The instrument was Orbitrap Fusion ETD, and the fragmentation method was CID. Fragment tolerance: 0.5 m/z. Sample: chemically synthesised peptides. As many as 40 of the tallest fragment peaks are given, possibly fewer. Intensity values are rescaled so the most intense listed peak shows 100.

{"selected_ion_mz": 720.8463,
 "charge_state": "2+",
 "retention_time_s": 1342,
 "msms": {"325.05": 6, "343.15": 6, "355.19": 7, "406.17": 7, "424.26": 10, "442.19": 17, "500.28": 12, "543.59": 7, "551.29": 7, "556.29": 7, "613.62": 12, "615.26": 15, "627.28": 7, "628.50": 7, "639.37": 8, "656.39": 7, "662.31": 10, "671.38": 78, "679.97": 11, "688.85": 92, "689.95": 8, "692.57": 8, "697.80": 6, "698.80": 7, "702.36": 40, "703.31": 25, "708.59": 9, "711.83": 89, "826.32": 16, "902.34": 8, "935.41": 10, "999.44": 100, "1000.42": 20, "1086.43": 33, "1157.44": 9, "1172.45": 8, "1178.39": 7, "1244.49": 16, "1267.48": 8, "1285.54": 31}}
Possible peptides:
1. VPSASPTADM[Oxidation]AGALH: 0.99
Modifications: oxidation on M10; Calculated mass: 1439.6715 Da; Error: +4.6 ppm; Explained intensity: 64%; Bonds covered: 9 of 14; Measured neutral mass: 1439.678 Da; Specificity: one end was not made by the enzyme; Residues whose order the peaks leave open: T7-D9, M10-A13
Identified fragments: y10 = 999.44, precursor-H2O++ = 711.83, y14++ = 671.38, y11 = 1086.43, b14 = 1285.54, y10 13C = 1000.42, b5 = 442.19, b9 = 826.32, y13 = 1244.49, y6 = 615.26, y10++ = 500.28, y13-H2O++ = 613.62, b5-H2O = 424.26, y14-H2O++ = 662.31, y12 = 1157.44, b13 = 1172.45, b14-H2O = 1267.48, y9 = 902.34, b4 = 355.19, y11++ = 543.59